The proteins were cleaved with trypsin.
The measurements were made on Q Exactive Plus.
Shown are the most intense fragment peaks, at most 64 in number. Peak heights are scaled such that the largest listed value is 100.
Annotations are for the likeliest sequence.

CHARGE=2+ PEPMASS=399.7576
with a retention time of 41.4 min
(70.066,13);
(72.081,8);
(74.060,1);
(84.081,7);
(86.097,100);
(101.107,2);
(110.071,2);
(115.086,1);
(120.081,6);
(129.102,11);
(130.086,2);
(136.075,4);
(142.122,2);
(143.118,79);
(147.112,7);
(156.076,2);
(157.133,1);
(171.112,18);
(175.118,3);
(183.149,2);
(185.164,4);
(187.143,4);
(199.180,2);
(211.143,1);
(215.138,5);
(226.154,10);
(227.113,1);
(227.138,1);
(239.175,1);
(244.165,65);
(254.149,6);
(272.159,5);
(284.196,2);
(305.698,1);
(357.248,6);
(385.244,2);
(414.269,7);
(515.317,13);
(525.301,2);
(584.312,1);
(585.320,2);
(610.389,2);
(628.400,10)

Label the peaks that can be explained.
70.07 → imm. P
74.06 → imm. T
84.08 → imm. K-NH3
86.10 → imm. L/I
101.11 → imm. K
129.10 → y1-H2O+
130.09 → y1-NH3+
143.12 → a2+
147.11 → y1+
171.11 → b2+
183.15 → LP-CO internal
187.14 → LT-CO internal
211.14 → LP internal
215.14 → LT internal
226.15 → y2-H2O+
227.14 → y2-NH3+
244.17 → y2+
254.15 → LTG-H2O internal
272.16 → LTG internal
284.20 → b3+
305.70 → y6-H2O++
357.25 → y3+
385.24 → b4+
414.27 → y4+
515.32 → y5+
610.39 → y6-H2O+
628.40 → y6+

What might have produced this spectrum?
GLLTGLPK (confidence 99%)